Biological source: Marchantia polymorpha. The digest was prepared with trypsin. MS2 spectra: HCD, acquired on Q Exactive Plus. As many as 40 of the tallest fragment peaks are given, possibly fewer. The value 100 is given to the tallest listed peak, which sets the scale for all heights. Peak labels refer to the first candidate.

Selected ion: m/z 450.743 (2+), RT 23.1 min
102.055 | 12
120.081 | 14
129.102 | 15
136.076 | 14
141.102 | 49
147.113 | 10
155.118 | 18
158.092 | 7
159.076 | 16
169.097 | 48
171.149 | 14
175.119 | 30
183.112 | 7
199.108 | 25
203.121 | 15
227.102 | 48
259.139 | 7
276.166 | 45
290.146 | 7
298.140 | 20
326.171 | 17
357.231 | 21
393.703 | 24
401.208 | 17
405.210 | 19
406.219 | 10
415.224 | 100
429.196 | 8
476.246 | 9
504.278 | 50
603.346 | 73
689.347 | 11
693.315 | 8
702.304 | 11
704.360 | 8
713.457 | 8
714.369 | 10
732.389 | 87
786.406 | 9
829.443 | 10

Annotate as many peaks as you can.
| m/z | ion |
|---|---|
| 102.055 | E immonium |
| 141.102 | a2 |
| 158.092 | y1-NH3 |
| 169.097 | b2 |
| 175.119 | y1 |
| 199.108 | int(PE-CO) |
| 227.102 | int(PE) |
| 259.139 | y2-NH3 |
| 276.166 | y2 |
| 298.140 | b3 |
| 326.171 | int(PEV) |
| 405.210 | y3 |
| 406.219 | y7-H2O^2+ |
| 415.224 | y7^2+ |
| 504.278 | y4 |
| 603.346 | y5 |
| 732.389 | y6 |
| 829.443 | y7 |

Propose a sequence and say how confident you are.
APEVVETR
Confidence: confident, 99%

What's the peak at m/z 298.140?
m/z 298.140 is labelled b3, which refers to the first 3 residues (APE), charge 1+.

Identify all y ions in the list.
y1, y2, y3, y4, y5, y6 and y7.

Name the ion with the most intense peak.
Identity of m/z 415.224: y7^2+ - the last 7 residues (PEVVETR), charge 2+.

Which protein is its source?
non-specific serine/threonine protein kinase (Mp_1g21280, A0AAF6ASL2), residues 523 to 530 (shared; other genes: 1).